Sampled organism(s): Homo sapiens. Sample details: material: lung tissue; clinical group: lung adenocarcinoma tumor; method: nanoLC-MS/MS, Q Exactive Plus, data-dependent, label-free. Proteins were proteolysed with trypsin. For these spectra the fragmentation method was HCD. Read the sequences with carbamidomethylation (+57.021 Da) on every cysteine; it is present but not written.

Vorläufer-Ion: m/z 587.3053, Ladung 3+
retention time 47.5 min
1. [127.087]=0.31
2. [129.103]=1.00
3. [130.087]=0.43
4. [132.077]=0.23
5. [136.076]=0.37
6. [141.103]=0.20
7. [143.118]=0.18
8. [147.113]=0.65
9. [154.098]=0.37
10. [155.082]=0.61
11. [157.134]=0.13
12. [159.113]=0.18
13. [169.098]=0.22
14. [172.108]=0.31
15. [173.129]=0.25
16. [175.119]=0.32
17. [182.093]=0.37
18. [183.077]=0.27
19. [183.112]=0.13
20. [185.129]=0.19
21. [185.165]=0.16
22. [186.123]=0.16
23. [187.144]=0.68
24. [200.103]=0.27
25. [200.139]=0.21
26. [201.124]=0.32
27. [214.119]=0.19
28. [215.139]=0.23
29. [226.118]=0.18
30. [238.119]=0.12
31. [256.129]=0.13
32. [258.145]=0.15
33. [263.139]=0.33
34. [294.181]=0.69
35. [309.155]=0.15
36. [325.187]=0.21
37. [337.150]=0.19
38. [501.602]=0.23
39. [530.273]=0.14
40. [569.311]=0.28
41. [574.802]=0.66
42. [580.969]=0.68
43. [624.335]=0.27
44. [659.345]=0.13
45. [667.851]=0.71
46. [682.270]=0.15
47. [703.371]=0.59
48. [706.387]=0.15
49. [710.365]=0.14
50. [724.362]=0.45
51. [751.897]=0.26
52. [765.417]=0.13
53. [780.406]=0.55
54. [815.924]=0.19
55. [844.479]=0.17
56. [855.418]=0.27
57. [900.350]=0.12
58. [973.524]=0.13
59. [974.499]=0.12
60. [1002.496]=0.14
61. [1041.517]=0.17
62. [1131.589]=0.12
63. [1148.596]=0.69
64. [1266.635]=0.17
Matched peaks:
mz,ion
129.10,y1-H2O
667.85,y11++
1148.60,y9
294.18,y2
580.97,p-H2O+++
574.80,y9++
147.11,y1
155.08,internal-GP
703.37,y12++
780.41,y14++
724.36,b14-H2O++
130.09,y1-NH3
182.09,b2-H2O
172.11,a2
127.09,internal-GP-CO
200.10,b2
183.08,b2-NH3
624.34,y10++
751.90,y13++
501.60,y13+++
169.10,internal-PA
141.10,internal-PA-CO
815.92,y15++
337.15,b4-NH3
226.12,internal-AGP
258.15,internal-ASV
256.13,internal-PAS
659.35,y11-NH3++
238.12,internal-PAS-H2O
Candidates, best first:
  QAGPASVPLRTEEEFK via the M+1 peak, 90%
PTMs: none
Molecular formula: C77H123N21O26
Bonds covered: 9 of 15
Taxon: Homo sapiens
Order not shown by the fragments: P8-E14